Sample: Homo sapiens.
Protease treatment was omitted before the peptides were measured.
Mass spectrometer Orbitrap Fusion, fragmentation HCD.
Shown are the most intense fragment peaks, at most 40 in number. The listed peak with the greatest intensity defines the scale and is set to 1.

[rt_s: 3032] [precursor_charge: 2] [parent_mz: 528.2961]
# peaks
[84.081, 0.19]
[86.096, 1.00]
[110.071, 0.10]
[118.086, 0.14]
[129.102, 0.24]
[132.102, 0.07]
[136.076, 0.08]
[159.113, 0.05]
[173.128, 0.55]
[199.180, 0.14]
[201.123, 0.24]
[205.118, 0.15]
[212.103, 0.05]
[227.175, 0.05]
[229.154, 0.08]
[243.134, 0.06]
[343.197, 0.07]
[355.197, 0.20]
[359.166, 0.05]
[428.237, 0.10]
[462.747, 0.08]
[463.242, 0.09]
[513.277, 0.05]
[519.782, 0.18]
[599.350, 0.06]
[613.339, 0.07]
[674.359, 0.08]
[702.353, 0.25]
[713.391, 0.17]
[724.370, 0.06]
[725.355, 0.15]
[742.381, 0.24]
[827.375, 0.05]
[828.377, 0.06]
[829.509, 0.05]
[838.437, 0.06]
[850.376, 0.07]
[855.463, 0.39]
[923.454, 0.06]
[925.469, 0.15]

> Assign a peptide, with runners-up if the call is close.
SLLERNPNL, probability 0.99

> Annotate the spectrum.
y1 (132.102), y3 (343.197), y5 (613.339), y6 (742.381), y7 (855.463), y7(2+) (428.237), b2 (201.123), b5 (599.350), b6 (713.391), b8(2+) (462.747), y6-H2O (724.370), y6-NH3 (725.355), y7-NH3 (838.437), a2 (173.128), p-NH3(2+) (519.782), internal-LL-CO (199.180), internal-NP (212.103), internal-LL (227.175), internal-LE (243.134), internal-LERN (513.277), imm. L/I (86.096)

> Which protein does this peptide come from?
Ran-binding protein 9 (RANBP9, Q96S59), residues 432 to 440.